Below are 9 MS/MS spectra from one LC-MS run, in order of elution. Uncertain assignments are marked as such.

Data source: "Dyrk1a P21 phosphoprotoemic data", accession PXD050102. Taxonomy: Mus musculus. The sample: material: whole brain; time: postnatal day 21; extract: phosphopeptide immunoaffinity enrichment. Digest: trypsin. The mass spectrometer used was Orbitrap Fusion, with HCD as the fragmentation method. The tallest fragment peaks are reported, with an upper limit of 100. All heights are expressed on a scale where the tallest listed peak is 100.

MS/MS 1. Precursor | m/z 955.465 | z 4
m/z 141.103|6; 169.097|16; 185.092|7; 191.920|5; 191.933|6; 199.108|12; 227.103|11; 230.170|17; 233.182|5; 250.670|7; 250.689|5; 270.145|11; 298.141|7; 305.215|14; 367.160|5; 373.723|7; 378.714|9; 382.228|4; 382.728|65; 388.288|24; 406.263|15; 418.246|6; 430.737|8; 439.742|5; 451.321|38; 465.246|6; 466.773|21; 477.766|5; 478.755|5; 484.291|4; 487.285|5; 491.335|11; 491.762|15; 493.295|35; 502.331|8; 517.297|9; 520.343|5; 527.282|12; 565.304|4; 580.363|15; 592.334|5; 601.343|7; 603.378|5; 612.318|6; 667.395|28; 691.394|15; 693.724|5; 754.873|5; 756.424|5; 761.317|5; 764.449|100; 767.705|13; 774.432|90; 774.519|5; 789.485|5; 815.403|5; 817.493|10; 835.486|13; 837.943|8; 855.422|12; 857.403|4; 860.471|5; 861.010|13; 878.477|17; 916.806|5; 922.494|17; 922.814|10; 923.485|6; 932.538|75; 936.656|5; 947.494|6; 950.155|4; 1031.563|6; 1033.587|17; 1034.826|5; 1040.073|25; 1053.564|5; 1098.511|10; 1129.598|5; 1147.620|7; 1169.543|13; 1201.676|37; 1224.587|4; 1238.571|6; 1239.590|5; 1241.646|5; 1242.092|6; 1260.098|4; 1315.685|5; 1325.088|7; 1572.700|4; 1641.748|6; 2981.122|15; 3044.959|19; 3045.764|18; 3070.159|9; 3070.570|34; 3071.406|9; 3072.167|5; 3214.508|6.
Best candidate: [TMTpro]-TSPTT[Phospho]PEASTTNS[Phospho]PC[Carbamidomethyl]TSK[TMTpro]PATPAPSEK[TMTpro] selected as M+1
Certainty: 55%
Close rivals: [TMTpro]-TSPTT[Phospho]PEAS[Phospho]TTNSPC[Carbamidomethyl]TSK[TMTpro]PATPAPSEK[TMTpro] selected as M+1, probability 30%; [TMTpro]-TSPTT[Phospho]PEASTT[Phospho]NSPC[Carbamidomethyl]TSK[TMTpro]PATPAPSEK[TMTpro] selected as M+1, probability 5%; [TMTpro]-TSPTT[Phospho]PEAST[Phospho]TNSPC[Carbamidomethyl]TSK[TMTpro]PATPAPSEK[TMTpro] selected as M+1, probability 5%
Fragment assignments under the best match:
  141.10 int. PA-CO
  169.10 int. PA
  185.09 int. SP
  199.11 int. PT
  227.10 int. PE
  270.15 int. PAT
  298.14 int. PEA
  305.22 tag ion
  373.72 y4-H2O(2+)
  382.73 y4(2+)
  406.26 b1
  418.25 y5(2+)
  451.32 y1
  466.77 y6(2+)
  493.30 b2
  502.33 int. SK[TMTpro]-H2O
  517.30 y7(2+)
  520.34 int. SK[TMTpro]
  580.36 y2
  592.33 y9-H2O(2+)
  601.34 y9(2+)
  667.40 y3
  691.39 b4
  693.72 y14(3+)
  764.45 y4
  774.43 b5-H3PO4
  817.49 y10(2+)
  835.49 y5
  861.01 y11(2+)
  878.48 int. PC[Carbamidomethyl]TSK[TMTpro]
  932.54 y6
  1031.56 y14-NH3(2+)
  1033.59 y7
  1040.07 y14(2+)
  1098.51 b7
  1169.54 b8
  1201.68 y9
  1238.57 b9-H2O
  1260.10 b18-H3PO4(2+)
  1572.70 b12
  1641.75 b13-H3PO4

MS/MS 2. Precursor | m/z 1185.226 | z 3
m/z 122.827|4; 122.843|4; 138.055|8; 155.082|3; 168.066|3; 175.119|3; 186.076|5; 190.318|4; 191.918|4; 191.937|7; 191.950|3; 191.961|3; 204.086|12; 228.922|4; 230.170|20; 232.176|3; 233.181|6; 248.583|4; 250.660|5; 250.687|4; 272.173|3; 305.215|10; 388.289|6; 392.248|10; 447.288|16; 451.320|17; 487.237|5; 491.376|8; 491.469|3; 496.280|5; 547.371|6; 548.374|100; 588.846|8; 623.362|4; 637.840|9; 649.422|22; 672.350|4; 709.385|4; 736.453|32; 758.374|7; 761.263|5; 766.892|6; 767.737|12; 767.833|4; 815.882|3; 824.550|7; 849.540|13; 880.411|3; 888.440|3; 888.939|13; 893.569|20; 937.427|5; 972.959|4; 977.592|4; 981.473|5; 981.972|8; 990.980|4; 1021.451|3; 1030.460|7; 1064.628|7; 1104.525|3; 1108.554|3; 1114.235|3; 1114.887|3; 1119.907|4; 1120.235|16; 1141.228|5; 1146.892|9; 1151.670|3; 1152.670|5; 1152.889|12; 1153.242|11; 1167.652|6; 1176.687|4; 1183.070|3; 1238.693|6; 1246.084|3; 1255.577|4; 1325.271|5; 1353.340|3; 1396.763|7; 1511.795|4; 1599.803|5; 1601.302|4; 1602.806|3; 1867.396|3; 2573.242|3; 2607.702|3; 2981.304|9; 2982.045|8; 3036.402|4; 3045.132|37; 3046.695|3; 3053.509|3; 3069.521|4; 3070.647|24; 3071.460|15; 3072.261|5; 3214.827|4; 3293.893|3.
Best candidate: [TMTpro]-SK[TMTpro]S[Phospho]PADS[Phospho]GNDQDANGTSSSQLSTPK[TMTpro] selected as M+2
Certainty: 85%
Close rivals: [TMTpro]-SK[TMTpro]S[Phospho]PADSGNDQDAN[Deamidated]GT[Phospho]SSSQLSTPK[TMTpro] selected as M+1, probability 10%
Mods: a TMTpro tag on the N-terminus, a TMTpro tag on K2, phosphorylation on S3, phosphorylation on S7 and a TMTpro tag on K25
Fragment assignments under the best match:
  305.22 tag ion
  392.25 b1
  447.29 b3-H3PO4(2+)
  451.32 y1
  496.28 b3(2+)
  548.37 y2
  588.85 b6-H3PO4(2+)
  637.84 b6(2+)
  649.42 y3
  672.35 b7-H3PO4(2+)
  736.45 y4
  824.55 b2
  849.54 y5
  893.57 b3-H3PO4
  977.59 y6
  1021.45 b13(2+)
  1064.63 y7
  1151.67 y8
  1152.67 y8 iso1
  1176.69 b6-H3PO4
  1238.69 y9
  1396.76 y11

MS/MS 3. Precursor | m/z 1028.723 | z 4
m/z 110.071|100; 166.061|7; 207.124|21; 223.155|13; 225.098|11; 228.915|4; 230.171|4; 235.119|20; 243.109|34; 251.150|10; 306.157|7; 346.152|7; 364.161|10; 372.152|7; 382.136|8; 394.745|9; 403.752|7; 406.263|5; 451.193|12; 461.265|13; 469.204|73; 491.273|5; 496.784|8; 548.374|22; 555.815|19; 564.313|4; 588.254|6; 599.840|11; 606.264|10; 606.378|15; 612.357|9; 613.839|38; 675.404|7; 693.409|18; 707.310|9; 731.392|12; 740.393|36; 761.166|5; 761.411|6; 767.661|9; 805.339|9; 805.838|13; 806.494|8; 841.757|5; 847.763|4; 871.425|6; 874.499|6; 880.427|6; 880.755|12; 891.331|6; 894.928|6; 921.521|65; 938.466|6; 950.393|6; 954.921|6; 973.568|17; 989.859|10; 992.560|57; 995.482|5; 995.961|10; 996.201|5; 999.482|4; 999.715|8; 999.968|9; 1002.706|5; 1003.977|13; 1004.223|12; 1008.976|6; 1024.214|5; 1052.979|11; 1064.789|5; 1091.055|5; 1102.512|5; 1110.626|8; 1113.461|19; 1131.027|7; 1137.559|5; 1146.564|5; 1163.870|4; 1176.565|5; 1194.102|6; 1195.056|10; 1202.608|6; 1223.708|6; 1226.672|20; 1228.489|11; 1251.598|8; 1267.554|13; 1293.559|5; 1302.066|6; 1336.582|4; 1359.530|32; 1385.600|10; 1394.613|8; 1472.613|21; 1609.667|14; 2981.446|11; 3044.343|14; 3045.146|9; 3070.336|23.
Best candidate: [TMTpro]-TSLSLDAPHPSS[Phospho]PNSDNVGQLHIMDYNETHPEHS selected as M+1
Certainty: 98%
Mods: a TMTpro tag on the N-terminus and phosphorylation on S12
Fragment assignments:
  110.07 immonium H
  207.12 int. PH-CO
  223.16 int. LH-CO
  225.10 y2-H2O
  235.12 int. PH
  243.11 y2
  251.15 int. LH
  306.16 int. APH
  346.15 int. HPE-H2O
  364.16 int. HPE
  372.15 y3
  406.26 b1
  451.19 y4-H2O
  469.20 y4
  588.25 y5-H2O
  606.26 y5
  606.38 b3
  613.84 b9(2+)
  675.40 b4-H2O
  693.41 b4
  707.31 y6
  740.39 b12-H3PO4(2+)
  805.34 y13(2+)
  805.84 y13(2+) iso1
  806.49 b5
  880.43 b22(3+)
  880.76 b22(3+) iso1
  894.93 b14(2+)
  921.52 b6
  950.39 y8
  992.56 b7
  995.96 b16(2+)
  1003.98 parent-H3PO4(4+)
  1004.22 parent-H3PO4(4+) iso1
  1024.21 parent-NH3(4+)
  1052.98 b17(2+)
  1102.51 b18(2+)
  1113.46 y9
  1131.03 b19(2+)
  1195.06 b20(2+)
  1202.61 b21-H3PO4(2+)
  1226.67 b9
  1228.49 y10
  1251.60 b21(2+)
  1267.55 y22(2+)
  1302.07 y23-H3PO4(2+)
  1359.53 y11
  1472.61 y12
  1609.67 y13

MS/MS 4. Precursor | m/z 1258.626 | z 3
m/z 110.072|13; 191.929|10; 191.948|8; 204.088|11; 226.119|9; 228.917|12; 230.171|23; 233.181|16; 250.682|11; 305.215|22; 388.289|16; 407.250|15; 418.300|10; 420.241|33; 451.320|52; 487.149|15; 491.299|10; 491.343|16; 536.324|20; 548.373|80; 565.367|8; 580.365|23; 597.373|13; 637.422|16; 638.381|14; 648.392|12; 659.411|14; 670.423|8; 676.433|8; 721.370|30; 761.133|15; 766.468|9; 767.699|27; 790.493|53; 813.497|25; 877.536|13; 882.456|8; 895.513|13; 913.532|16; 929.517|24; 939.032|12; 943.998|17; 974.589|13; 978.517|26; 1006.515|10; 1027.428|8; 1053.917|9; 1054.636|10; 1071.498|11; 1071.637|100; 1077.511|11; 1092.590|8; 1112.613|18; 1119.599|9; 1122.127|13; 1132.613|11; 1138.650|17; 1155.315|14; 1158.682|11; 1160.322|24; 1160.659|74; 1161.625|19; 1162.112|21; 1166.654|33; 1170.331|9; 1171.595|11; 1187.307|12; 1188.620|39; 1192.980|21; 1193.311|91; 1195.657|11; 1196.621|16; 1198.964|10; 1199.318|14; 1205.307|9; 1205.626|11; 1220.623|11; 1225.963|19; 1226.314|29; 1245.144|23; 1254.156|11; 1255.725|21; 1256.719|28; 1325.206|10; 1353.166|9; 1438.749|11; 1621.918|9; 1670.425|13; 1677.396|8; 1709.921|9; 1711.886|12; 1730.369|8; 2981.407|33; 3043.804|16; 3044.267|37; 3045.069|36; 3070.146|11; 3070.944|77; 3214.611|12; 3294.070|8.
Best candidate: [TMTpro]-LTET[Phospho]MTNVLEGDSMDQDVESPVAIHQPK[TMTpro] selected as M+1
Certainty: 40%
Close rivals: [TMTpro]-LTETMT[Phospho]NVLEGDSMDQDVESPVAIHQPK[TMTpro] selected as M+1, probability 35%; [TMTpro]-LTET[Phospho]MTN[Deamidated]VLEGDSMDQDVESPVAIHQPK[TMTpro], probability 5%
Fragment assignments under the best match:
  110.07 immonium H
  305.22 tag ion
  407.25 y4(2+)
  418.30 b1
  451.32 y1
  548.37 y2
  597.37 y8(2+)
  648.39 b3
  659.41 y3-NH3
  676.43 y3
  813.50 y4

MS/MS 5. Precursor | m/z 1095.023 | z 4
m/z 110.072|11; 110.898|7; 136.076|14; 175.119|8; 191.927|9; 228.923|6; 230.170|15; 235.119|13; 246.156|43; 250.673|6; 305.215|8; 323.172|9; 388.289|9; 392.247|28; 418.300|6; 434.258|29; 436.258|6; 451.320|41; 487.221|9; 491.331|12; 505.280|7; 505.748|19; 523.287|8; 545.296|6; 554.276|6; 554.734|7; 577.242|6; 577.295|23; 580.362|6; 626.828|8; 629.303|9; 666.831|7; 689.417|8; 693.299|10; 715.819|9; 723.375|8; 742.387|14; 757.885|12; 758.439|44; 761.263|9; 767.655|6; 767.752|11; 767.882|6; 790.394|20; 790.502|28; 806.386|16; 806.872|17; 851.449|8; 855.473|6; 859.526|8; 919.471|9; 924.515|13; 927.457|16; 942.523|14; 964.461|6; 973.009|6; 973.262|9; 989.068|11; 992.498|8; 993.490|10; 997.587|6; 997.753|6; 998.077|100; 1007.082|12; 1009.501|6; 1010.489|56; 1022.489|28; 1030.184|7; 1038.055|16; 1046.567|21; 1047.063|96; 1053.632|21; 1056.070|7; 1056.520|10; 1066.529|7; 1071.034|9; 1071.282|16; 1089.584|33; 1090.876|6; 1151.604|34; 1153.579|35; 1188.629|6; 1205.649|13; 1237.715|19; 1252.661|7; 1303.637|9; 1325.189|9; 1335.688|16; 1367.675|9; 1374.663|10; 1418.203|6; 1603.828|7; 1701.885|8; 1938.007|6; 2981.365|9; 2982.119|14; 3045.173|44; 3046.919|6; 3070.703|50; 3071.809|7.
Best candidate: [TMTpro]-EPS[Phospho]GN[Deamidated]HTPPQLSPSLSQSTYTTGGSLDVPHIIM[Oxidation]QGDAR
Certainty: 90%
Mods: a TMTpro tag on the N-terminus, phosphorylation on S3, deamidation on N5 and oxidation on M33
Fragment assignments:
  110.07 immonium H
  136.08 immonium Y
  175.12 y1
  246.16 y2
  305.22 tag ion
  323.17 int. PPQ
  434.26 b1
  436.26 int. PPQL
  505.75 b7-H3PO4(2+)
  523.29 int. PPQLS
  545.30 y10-CH4SO(2+)
  554.28 b8-H3PO4(2+)
  554.73 b7(2+)
  577.30 y10(2+)
  626.83 y11(2+)
  629.30 y6-CH4SO
  666.83 b10-H3PO4(2+)
  693.30 y6
  715.82 b10(2+)
  723.38 b11-H3PO4(2+)
  742.39 y7-CH4SO
  806.39 y7
  806.87 b12-H2O(2+)
  855.47 y8-CH4SO
  919.47 y8
  964.46 b15(2+)
  1010.49 b7-H3PO4
  1056.52 y9
  1066.53 b18-H3PO4(2+)
  1089.58 y10-CH4SO
  1153.58 y10
  1367.68 y12

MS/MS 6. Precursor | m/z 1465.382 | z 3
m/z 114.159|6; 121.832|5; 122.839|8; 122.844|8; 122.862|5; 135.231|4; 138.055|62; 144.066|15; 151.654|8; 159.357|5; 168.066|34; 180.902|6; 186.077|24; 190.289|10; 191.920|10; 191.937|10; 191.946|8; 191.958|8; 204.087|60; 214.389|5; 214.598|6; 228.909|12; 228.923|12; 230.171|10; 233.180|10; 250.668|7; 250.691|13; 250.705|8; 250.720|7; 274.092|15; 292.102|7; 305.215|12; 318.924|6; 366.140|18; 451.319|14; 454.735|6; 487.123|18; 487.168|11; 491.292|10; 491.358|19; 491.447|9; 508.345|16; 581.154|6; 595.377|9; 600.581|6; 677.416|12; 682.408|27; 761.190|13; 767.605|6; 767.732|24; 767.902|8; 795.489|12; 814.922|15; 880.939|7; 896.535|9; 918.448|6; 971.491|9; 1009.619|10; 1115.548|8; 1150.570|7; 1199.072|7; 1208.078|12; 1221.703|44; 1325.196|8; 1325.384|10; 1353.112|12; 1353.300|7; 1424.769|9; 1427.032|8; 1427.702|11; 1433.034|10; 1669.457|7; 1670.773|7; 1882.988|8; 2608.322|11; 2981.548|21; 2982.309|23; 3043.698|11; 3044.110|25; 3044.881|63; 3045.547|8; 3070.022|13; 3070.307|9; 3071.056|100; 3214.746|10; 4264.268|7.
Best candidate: [TMTpro]-STSENK[TMTpro]EEDMLS[Phospho]GTEADAGC[Carbamidomethyl]GLSDPN[Deamidated]LTLSSGK[TMTpro]
Certainty: 90%
Mods: a TMTpro tag on the N-terminus, a TMTpro tag on K6, phosphorylation on S12, carbamidomethylation on C20, deamidation on N26 and a TMTpro tag on K33
Fragment assignments:
  305.22 tag ion
  451.32 y1
  508.35 y2
  595.38 y3
  682.41 y4
  795.49 y5
  814.92 b9(2+)
  896.54 y6
  971.49 b12-H3PO4(2+)
  1009.62 y7
  1150.57 b16-H3PO4(2+)
  1208.08 b17-H3PO4(2+)
  1221.70 y9

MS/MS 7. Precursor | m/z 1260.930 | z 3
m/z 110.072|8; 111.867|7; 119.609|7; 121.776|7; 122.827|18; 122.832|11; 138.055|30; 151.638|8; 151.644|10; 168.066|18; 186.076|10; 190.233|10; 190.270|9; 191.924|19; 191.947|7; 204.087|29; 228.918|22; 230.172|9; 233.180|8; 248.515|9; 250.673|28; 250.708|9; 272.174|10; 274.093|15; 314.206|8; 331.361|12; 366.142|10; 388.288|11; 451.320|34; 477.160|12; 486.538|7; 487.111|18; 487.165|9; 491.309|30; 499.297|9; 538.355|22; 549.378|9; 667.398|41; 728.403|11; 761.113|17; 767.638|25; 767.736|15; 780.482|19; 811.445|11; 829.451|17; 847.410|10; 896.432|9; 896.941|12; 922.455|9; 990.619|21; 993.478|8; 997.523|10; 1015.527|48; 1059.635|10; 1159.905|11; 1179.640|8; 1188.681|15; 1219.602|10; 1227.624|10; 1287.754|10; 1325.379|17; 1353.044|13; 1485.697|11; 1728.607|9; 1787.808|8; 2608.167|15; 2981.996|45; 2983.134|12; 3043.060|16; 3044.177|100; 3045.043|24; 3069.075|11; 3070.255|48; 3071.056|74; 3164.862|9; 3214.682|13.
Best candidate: [TMTpro]-GHTQTWPDTSSPEVMQT[Phospho]QVES[Phospho]PLLQ[Deamidated]SK[TMTpro]
Certainty: 90%
Mods: a TMTpro tag on the N-terminus, phosphorylation on T17, phosphorylation on S21, deamidation on Q25 and a TMTpro tag on K27
Fragment assignments:
  110.07 immonium H
  451.32 y1
  499.30 b2
  538.36 y2
  667.40 y3
  728.40 b4
  780.48 y4
  811.45 b5-H2O
  829.45 b5
  990.62 y6
  997.52 b6-H2O
  1015.53 b6
  1059.64 y7-H3PO4
  1188.68 y8-H3PO4
  1287.75 y9-H3PO4
  1485.70 b11-NH3

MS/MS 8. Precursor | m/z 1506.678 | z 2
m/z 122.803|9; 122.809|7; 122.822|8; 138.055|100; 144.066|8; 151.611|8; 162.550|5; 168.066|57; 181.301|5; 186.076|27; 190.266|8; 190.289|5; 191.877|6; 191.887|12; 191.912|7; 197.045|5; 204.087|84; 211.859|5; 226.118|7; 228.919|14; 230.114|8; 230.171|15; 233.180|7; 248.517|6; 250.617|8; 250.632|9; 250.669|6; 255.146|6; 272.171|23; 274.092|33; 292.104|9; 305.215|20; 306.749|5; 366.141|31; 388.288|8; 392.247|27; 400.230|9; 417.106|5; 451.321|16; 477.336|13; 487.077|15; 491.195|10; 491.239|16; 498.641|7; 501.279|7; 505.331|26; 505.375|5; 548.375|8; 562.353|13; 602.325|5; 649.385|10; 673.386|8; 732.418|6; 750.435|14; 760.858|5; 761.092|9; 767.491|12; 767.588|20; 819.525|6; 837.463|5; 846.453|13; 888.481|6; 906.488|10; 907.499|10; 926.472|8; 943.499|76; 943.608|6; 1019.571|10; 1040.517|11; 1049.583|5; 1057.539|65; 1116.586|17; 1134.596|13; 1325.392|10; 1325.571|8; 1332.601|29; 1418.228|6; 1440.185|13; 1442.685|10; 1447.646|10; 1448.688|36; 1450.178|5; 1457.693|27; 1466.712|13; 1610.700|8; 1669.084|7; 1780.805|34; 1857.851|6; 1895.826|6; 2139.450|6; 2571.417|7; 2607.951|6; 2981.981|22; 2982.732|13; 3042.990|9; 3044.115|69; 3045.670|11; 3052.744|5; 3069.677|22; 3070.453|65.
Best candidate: [TMTpro]-SIGSTSS[Phospho]IDGLYDC[Carbamidomethyl]DNPPFTTQPR
Certainty: 90%
Close rivals: [TMTpro]-SIGSTS[Phospho]SIDGLYDC[Carbamidomethyl]DNPPFTTQPR, probability 5%
Mods: a TMTpro tag on the N-terminus, phosphorylation on S7 and carbamidomethylation on C14 | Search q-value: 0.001
Fragment assignments under the best match:
  255.15 y2-NH3
  272.17 y2
  305.22 tag ion
  392.25 b1
  400.23 y3
  477.34 a2
  501.28 y4
  505.33 b2
  562.35 b3
  602.33 y5
  649.39 b4
  732.42 b5-H2O
  750.44 b5
  837.46 b6
  846.45 y7
  906.49 b7-H3PO4
  926.47 y8-NH3
  943.50 y8
  1019.57 b8-H3PO4
  1040.52 y9-NH3
  1057.54 y9
  1134.60 b9-H3PO4
  1332.60 y11
  1457.69 parent-H3PO4(2+)
  1610.70 y13
  1780.81 y15
  1857.85 b15-H3PO4
  1895.83 y16

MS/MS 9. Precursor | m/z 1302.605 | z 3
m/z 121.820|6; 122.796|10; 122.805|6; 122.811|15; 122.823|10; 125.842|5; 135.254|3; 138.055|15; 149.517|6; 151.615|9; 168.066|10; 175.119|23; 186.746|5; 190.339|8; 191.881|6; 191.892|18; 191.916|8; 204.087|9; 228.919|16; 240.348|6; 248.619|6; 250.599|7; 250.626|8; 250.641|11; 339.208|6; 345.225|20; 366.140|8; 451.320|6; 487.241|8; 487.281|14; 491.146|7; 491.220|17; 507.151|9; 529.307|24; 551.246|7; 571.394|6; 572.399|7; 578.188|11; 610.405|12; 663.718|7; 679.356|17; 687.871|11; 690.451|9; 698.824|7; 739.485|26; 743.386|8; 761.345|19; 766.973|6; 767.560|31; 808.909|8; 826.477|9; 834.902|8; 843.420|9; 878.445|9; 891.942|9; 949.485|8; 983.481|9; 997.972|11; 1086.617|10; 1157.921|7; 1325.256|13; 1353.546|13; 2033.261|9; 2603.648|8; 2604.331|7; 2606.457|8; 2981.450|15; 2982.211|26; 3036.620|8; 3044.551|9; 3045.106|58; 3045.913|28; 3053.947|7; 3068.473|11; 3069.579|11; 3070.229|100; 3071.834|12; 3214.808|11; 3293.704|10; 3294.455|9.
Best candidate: [TMTpro]-SHPSLSTTNQQMS[Phospho]PIIQS[Phospho]VGS[Phospho]TSSS[Phospho]PALLGIR
Certainty: 25%
Close rivals: [TMTpro]-SHPSLSTTNQQMS[Phospho]PIIQSVGS[Phospho]T[Phospho]SSS[Phospho]PALLGIR, probability 15%; [TMTpro]-SHPSLSTTNQQMS[Phospho]PIIQS[Phospho]VGST[Phospho]SSS[Phospho]PALLGIR, probability 15%; [TMTpro]-SHPSLSTTNQQMS[Phospho]PIIQS[Phospho]VGS[Phospho]TS[Phospho]SSPALLGIR, probability 5%
Fragment assignments under the best match:
  175.12 y1
  345.23 y3
  529.31 b2
  571.39 y5
  679.36 b10(2+)
  739.49 y7
  743.39 b11(2+)
  808.91 b12(2+)
  826.48 b5
  843.42 b13-H3PO4(2+)
  891.94 b14-H3PO4(2+)